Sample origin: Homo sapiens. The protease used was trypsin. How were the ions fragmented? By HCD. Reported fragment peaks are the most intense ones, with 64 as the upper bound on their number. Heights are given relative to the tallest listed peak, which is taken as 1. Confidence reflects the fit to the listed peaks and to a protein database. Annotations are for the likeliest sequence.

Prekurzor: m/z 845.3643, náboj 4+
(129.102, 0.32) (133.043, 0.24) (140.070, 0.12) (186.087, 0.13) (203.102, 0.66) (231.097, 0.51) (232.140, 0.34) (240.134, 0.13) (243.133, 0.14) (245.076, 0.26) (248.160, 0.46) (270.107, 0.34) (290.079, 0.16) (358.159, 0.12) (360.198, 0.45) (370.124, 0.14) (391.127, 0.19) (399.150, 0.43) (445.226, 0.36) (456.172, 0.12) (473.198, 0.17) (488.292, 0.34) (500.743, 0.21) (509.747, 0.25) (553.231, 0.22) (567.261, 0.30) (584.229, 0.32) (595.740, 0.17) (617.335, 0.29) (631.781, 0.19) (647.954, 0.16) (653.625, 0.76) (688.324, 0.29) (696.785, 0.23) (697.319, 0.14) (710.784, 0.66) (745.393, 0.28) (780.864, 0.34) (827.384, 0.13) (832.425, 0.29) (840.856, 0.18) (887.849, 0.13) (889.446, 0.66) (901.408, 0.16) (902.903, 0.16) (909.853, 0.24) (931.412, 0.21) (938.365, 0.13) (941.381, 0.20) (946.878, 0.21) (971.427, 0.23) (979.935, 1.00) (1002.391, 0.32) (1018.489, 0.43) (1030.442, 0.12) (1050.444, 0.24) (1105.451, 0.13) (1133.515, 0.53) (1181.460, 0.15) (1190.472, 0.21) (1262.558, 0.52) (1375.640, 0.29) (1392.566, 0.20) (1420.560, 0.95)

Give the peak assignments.
133.04 (immonium C(cam)), 186.09 (internal-GQ), 203.10 (a2), 231.10 (b2), 232.14 (y2), 243.13 (internal-LE), 245.08 (internal-ED), 270.11 (internal-PGD), 290.08 (internal-EC(cam)), 358.16 (internal-LED), 360.20 (y3), 391.13 (b3), 399.15 (internal-EPGD), 445.23 (y8^2), 456.17 (internal-PGDEG), 488.29 (y4), 500.74 (y9-18^2), 509.75 (y9^2), 553.23 (b9^2), 567.26 (y10^2), 584.23 (internal-PGDEGQ), 617.34 (y5), 631.78 (y11^2), 653.63 (y18^3), 688.32 (y12^2), 710.78 (b12^2), 745.39 (y6), 780.86 (y14^2), 832.43 (y7), 840.86 (parent-18^4), 889.45 (y8), 902.90 (y16^2), 909.85 (b16^2), 931.41 (y17^2), 938.37 (b17^2), 971.43 (y18-17^2), 979.94 (y18^2), 1002.39 (b18^2), 1018.49 (y9), 1105.45 (b9), 1133.52 (y10), 1262.56 (y11), 1375.64 (y12), 1392.57 (a12), 1420.56 (b12)

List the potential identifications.
TEC(cam)EGKREDEGEPGDEGQLEDEGSQEKQGR
Assignment confidence: 99%

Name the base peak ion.
m/z 979.935 represents y18^2, namely the last 18 residues (PGDEGQLEDEGSQEKQGR), charge 2+.

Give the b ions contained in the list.
b2, b3, b9, b12, b16, b17 and b18.

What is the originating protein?
Transcription elongation factor A protein-like 3 (TCEAL3, Q969E4), residues 42 to 71.